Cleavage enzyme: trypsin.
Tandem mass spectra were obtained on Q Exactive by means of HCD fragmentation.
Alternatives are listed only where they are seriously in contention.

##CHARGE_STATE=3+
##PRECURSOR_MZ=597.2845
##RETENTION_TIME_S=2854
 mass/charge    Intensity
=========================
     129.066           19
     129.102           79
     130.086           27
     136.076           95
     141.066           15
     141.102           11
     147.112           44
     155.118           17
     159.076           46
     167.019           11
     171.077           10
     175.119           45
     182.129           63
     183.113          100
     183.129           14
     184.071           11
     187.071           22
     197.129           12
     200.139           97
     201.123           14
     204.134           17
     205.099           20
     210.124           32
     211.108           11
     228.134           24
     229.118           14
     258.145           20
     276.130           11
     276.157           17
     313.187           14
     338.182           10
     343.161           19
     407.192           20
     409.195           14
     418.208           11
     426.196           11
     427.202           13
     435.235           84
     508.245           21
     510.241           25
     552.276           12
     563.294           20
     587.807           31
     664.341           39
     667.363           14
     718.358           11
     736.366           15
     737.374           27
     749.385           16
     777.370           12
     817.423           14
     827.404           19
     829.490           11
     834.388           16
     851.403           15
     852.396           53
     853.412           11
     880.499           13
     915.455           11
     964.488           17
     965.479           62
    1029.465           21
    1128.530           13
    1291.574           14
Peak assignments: y1+ +R at 175.119, y2+ +Y at 338.182, y3+ +P at 435.235, y4+ +Q at 563.294, y5+ +T at 664.341, y6+ +Y at 827.404, y8+ +DS at 1029.465, y9+ +V at 1128.530, b2+ +DA at 187.071, y3-NH3+ at 418.208, a2+ at 159.076, int(PSK) at 313.187, Y immonium at 136.076
ID: DAPSKYVDSYTQPYR
P(correct): 0.99
Other contenders: -
Modifications: none
Molecular formula: C80H116N20O27
Precursor mass error: -0.1 ppm
Backbone bonds with an ion: 9 of 14
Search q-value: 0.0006
Observed mass: 1788.832 Da
Order not shown by the fragments: D1-A2, P3-Y6, D8-S9